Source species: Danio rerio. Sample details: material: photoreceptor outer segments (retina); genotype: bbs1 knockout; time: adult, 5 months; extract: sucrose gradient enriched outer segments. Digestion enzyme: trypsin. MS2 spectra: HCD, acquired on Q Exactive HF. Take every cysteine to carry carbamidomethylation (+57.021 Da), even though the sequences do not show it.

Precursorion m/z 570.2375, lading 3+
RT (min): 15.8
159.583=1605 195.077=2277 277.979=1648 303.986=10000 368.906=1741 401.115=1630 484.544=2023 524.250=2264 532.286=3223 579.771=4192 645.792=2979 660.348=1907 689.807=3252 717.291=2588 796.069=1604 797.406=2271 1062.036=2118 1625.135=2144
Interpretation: EECDQYSHQTQQR, probable, 90%
Mods: only the fixed ones
Molecular formula: C67H101N23O28S
Calculated mass: 1707.6907 Da
Error: -0.0 ppm
Share of listed intensity explained: 43%
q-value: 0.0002
From protein: 3-ketoacyl-CoA thiolase, mitochondrial (acaa2, Q7ZVG1)
Location: 177-189
Protein's organism: Danio rerio
Fragment annotation: y4 532.286; y5 660.348; y6 797.406; y8^2 524.250; y10^2 645.792; y9-17^2 579.771; y11-17^2 717.291; b3-18 401.115